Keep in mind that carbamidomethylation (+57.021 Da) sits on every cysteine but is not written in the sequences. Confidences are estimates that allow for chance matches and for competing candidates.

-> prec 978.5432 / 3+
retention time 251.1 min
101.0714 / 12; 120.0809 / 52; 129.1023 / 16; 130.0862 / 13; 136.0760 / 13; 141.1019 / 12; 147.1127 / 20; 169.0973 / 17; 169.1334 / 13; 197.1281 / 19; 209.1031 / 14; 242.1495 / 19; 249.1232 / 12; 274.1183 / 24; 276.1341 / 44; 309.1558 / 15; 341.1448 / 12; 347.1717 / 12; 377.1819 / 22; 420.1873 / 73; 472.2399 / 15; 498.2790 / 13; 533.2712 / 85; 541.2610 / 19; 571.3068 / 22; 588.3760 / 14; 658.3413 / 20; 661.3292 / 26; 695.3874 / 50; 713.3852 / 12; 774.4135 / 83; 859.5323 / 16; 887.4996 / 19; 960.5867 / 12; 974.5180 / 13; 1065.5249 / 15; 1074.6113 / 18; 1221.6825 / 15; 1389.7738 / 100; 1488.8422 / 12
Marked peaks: 101.0714 = immonium Q, 120.0809 = immonium F, 129.1023 = y_1-H2O, 130.0862 = y_1-NH3, 141.1019 = internal PA-CO, 147.1127 = y_1, 169.0973 = internal PA, 169.1334 = internal VP-CO, 197.1281 = internal VP, 242.1495 = internal QL, 274.1183 = b_2-H2O, 276.1341 = internal FQ, 420.1873 = b_3, 472.2399 = internal PSSSI, 533.2712 = b_4, 571.3068 = internal PSSSIV, 588.3760 = y_5, 661.3292 = b_5, 695.3874 = y_13++, 774.4135 = b_6, 887.4996 = b_7, 1074.6113 = y_10, 1221.6825 = y_11, 1389.7738 = y_13, 1488.8422 = y_14
Call: [+43.0058]-TFQLQLLSPSSSIVPAFNTGTITQVIK
Probability: 0.99
Modifications: carbamylation on the N-terminus; Error: +5.7 ppm; Share of listed intensity explained: 78%; Taxon: Homo sapiens; Residues whose order the peaks leave open: T1-Q3, S8-I13, P15-A16, N18-I22, T23-I26

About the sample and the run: This sample is of Homo sapiens origin. Experimental condition: material: cell line; strain: KURAMOCHI. Proteolysis: trypsin. Fragmentation mode: HCD.